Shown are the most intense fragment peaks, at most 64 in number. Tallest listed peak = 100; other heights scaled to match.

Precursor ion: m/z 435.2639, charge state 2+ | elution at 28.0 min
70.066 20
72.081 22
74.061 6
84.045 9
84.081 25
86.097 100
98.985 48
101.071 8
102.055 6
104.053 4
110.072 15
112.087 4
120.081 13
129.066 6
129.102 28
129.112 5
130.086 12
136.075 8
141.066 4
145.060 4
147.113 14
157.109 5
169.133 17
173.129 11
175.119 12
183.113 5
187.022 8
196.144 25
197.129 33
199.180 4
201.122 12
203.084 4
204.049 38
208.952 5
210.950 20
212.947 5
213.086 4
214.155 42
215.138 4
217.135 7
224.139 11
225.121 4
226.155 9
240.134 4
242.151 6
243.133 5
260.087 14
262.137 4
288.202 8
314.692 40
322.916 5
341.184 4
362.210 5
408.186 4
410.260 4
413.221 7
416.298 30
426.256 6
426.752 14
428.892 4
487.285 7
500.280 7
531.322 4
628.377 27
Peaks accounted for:
m/z 147.113: y1
m/z 416.298: y3
m/z 531.322: y4
m/z 628.377: y5
m/z 314.692: y5^2
m/z 242.151: b2
m/z 362.210: b6^2
m/z 129.102: y1-18
m/z 130.086: y1-17
m/z 224.139: b2-18
m/z 225.121: b2-17
m/z 101.071: a1
m/z 214.155: a2
m/z 426.256: parent-18^2
m/z 426.752: parent-17^2
m/z 213.086: PD internal
m/z 70.066: P immonium
m/z 84.045: Q-17 immonium
m/z 84.081: K-17 immonium
m/z 86.097: L/I immonium
m/z 112.087: R-17 immonium
m/z 129.112: R immonium
What it could be: {"QLPDLRK": "80%"}
Precursor neutral mass: 868.513 Da

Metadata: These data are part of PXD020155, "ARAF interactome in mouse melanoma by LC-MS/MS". Organism(s): Mus musculus. Conditions of this sample: strain: NRAS-mutated mouse melanoma cells; material: cultured melanoma cells; medium: HAM F-12 with 10% fetal bovine serum; extract: anti-ARAF immunoprecipitation, on-bead tryptic digest. Protease for the digest: trypsin. The mass spectrometer used was Q Exactive HF-X, with HCD as the fragmentation method.